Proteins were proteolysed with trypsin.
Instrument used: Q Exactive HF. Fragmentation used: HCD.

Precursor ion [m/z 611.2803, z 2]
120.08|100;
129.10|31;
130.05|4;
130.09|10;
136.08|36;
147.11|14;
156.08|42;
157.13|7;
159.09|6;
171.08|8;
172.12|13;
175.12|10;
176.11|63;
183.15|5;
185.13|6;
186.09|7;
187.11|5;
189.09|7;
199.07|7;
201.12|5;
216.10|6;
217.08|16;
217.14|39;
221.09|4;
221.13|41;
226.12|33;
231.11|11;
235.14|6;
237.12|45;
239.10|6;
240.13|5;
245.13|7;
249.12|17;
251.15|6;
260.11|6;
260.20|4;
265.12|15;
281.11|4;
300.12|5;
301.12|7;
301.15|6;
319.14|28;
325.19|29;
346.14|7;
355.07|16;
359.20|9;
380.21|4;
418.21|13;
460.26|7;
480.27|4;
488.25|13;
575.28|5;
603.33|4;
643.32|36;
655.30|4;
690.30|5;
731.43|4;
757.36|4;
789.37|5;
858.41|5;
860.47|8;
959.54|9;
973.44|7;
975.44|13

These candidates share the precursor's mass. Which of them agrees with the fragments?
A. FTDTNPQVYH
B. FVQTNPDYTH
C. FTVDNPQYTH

FTDTNPQVYH (A). How many b and y ions match? 8 for A, 1 for B and 3 for C.

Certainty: very strong, 99%
Assignments:
120.08 immonium F
136.08 immonium Y
156.08 y1
221.13 a2
231.11 b2-H2O
249.12 b2
319.14 y2
325.19 internal-PQV
346.14 b3-H2O
418.21 y3
488.25 internal-PQVY
643.32 y5
757.36 y6
858.41 y7
973.44 y8